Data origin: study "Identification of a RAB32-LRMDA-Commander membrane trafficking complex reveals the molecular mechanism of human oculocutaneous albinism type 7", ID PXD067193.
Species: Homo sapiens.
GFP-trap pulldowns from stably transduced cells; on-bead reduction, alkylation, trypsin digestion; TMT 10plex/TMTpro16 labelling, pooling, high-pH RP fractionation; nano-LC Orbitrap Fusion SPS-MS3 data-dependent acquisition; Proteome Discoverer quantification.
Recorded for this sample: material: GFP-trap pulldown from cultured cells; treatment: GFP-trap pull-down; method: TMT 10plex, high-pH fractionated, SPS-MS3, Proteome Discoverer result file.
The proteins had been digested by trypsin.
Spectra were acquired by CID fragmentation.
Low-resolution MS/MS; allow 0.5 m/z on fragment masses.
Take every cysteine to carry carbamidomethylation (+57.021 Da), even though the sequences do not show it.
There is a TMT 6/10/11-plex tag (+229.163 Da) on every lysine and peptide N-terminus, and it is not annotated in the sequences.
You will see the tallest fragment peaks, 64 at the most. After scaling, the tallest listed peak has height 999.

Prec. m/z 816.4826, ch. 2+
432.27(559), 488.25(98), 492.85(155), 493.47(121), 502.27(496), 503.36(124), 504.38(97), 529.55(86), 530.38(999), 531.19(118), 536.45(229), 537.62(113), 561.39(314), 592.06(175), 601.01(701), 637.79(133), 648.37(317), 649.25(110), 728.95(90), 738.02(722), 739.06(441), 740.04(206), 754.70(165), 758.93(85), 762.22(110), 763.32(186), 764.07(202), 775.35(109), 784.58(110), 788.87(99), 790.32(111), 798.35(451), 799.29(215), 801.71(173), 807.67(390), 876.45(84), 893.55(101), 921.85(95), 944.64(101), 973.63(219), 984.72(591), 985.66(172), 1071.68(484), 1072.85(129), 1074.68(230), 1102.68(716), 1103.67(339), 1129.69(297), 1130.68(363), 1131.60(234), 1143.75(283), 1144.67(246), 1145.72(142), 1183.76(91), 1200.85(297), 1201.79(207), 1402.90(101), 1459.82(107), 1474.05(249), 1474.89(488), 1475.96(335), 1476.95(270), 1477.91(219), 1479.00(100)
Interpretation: SDESPKPGK
Match confidence: strong
Modifications: only the fixed ones
Calculated mass: 1630.9499 Da
Precursor error: +0.5 ppm
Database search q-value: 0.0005
Species: Homo sapiens
Peak labels:
432.27(559) = b2, 488.25(98) = ?, 492.85(155) = y5++, 493.47(121) = ?, 502.27(496) = ?, 503.36(124) = ?, 504.38(97) = ?, 529.55(86) = ?, 530.38(999) = y3, 531.19(118) = y3 13C, 536.45(229) = y6++, 537.62(113) = ?, 561.39(314) = b3, 592.06(175) = ?, 601.01(701) = y7++, 637.79(133) = ?, 648.37(317) = b4, 649.25(110) = b4 13C, 728.95(90) = ?, 738.02(722) = ?, 739.06(441) = ?, 740.04(206) = ?, 754.70(165) = ?, 758.93(85) = ?, 762.22(110) = ?, 763.32(186) = ?, 764.07(202) = ?, 775.35(109) = ?, 784.58(110) = ?, 788.87(99) = ?, 790.32(111) = ?, 798.35(451) = ?, 799.29(215) = ?, 801.71(173) = ?, 807.67(390) = p-H2O++, 876.45(84) = ?, 893.55(101) = ?, 921.85(95) = ?, 944.64(101) = ?, 973.63(219) = ?, 984.72(591) = y5, 985.66(172) = y5 13C, 1071.68(484) = y6, 1072.85(129) = y6 13C, 1074.68(230) = a6, 1102.68(716) = b6, 1103.67(339) = b6 13C, 1129.69(297) = ?, 1130.68(363) = ?, 1131.60(234) = ?, 1143.75(283) = ?, 1144.67(246) = ?, 1145.72(142) = ?, 1183.76(91) = y7-NH3, 1200.85(297) = y7, 1201.79(207) = y7 13C, 1402.90(101) = ?, 1459.82(107) = ?, 1474.05(249) = ?, 1474.89(488) = ?, 1475.96(335) = ?, 1476.95(270) = ?, 1477.91(219) = ?, 1479.00(100) = ?